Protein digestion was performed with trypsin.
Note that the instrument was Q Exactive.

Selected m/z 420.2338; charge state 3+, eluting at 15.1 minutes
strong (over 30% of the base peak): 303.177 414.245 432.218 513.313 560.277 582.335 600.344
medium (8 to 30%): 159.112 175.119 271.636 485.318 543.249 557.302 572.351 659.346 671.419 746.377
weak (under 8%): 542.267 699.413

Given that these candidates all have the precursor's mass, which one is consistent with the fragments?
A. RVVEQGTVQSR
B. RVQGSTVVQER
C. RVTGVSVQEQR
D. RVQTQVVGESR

C - RVTGVSVQEQR. Matching the b and y ions to the spectrum gives 1 for A, 3 for B, 10 for C and 1 for D.

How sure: almost certain
Fragment matches: 175.12 = y1; 271.64 = y4-H2O²⁺; 303.18 = y2; 414.25 = b4; 432.22 = y3; 485.32 = a5; 513.31 = b5; 542.27 = y4-H2O; 543.25 = y4-NH3; 560.28 = y4; 572.35 = a6; 582.34 = b6-H2O; 600.34 = b6; 659.35 = y5; 671.42 = a7; 699.41 = b7; 746.38 = y6